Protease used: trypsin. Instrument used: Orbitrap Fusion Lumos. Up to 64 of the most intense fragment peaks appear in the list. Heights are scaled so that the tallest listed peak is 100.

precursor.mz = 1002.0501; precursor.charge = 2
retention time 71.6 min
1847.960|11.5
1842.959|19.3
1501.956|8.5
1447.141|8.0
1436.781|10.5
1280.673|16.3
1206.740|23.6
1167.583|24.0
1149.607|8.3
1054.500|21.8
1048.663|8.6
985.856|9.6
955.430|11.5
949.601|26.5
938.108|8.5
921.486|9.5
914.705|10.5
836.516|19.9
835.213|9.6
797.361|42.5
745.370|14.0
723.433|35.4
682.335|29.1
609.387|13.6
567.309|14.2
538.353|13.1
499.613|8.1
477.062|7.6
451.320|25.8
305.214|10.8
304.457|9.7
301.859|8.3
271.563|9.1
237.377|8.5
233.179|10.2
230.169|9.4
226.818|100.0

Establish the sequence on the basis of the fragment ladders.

A precursor at m/z 1002.0501 with charge 2+ means a neutral mass of 2002.086 Da.

y ladder (C-terminus first), start = water + proton (19.018):
y1 451.320: +432.302 = K(+304.21)
y2 538.353: +87.033 = S
y3 609.387: +71.034 = A
y4 723.433: +114.046 = N
y5 836.516: +113.083 = L/I
y6 949.601: +113.085 = L/I
y7 1048.663: +99.062 = V
y9 1206.740: +158.077 = possibly A + S, or G + T
y11 1436.781: +230.041 = maybe D + D
From: last y ion; to: whole peptide (MH+); difference: 566.31 = possibly D + F, after taking off the terminal +304.21

b series, N-terminal residue first, counted from a proton (1.007):
b2 567.309: +566.302 = possibly D + F, or M + M, after taking off the terminal +304.21
b3 682.335: +115.026 = D
b4 797.361: +115.026 = maybe D
b6 955.430: +158.069 = possibly A + S, or G + T
b7 1054.500: +99.070 = V
b8 1167.583: +113.083 = L/I
b9 1280.673: +113.090 = L/I

Partial sequence: (566.302 Da)D(115.026 Da)(158.069 Da)VLLNASK(tmtpro). L stands for leucine or isoleucine, which have the same mass.

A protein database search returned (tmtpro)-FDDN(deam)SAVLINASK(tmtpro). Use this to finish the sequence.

566.302: (tmtpro)-FD, 566.303 by calculation
115.026: N(deam), 115.027 by calculation
158.069: SA, 158.069 by calculation
The peptide's calculated mass is 2002.087 Da.

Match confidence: 99%
Ions assigned:
- cleaved tag, 305.214
- y1, 451.320
- y2, 538.353
- b2, 567.309
- y3, 609.387
- b3, 682.335
- y4, 723.433
- b4, 797.361
- y5, 836.516
- y6, 949.601
- b6, 955.430
- y7, 1048.663
- b7, 1054.500
- b8, 1167.583
- y9, 1206.740
- b9, 1280.673
- y11, 1436.781